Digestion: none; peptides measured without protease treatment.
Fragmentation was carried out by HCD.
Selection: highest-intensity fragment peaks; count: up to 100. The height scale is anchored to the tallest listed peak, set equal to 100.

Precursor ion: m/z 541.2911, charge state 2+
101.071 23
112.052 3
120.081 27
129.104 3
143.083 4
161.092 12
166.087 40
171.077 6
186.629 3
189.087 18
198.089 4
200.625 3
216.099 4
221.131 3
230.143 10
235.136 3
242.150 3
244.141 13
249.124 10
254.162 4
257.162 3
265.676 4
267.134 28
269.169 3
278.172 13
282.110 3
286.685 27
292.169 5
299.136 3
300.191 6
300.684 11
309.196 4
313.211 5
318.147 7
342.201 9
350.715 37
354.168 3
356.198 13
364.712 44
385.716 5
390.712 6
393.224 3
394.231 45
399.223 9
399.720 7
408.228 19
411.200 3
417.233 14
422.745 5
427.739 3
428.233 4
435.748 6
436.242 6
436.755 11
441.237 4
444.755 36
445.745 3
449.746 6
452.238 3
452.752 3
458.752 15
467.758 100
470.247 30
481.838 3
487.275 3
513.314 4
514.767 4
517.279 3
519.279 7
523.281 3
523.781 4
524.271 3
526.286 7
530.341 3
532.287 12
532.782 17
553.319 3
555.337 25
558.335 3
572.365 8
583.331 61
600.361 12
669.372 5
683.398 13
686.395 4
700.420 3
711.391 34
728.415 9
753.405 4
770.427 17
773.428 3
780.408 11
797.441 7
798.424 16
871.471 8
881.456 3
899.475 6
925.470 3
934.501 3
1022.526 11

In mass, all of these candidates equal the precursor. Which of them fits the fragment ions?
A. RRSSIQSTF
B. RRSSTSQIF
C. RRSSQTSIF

Candidate A: RRSSIQSTF. Matching b and y ions: 13 for A, 6 for B and 6 for C.

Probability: 0.99
Interpreted peaks: 166.09 [y1], 267.13 [y2], 354.17 [y3], 925.47 [y8], 313.21 [b2], 487.28 [b4], 244.14 [b4^2], 600.36 [b5], 300.68 [b5^2], 728.42 [b6], 364.71 [b6^2], 408.23 [b7^2], 458.75 [b8^2], 249.12 [y2-H2O], 470.25 [b4-NH3], 235.14 [b4-H2O^2], 583.33 [b5-NH3], 292.17 [b5-NH3^2], 711.39 [b6-NH3], 356.20 [b6-NH3^2], 797.44 [b7-H2O], 798.42 [b7-NH3], 399.22 [b7-H2O^2], 399.72 [b7-NH3^2], 899.48 [b8-NH3], 449.75 [b8-H2O^2], 572.37 [a5], 700.42 [a6], 532.29 [p-H2O^2], 532.78 [p-NH3^2], 161.09 [int ST-CO], 171.08 [int ST-H2O], 189.09 [int ST], 198.09 [int QS-H2O], 216.10 [int QS], 242.15 [int IQ], 101.07 [imm Q], 120.08 [imm F]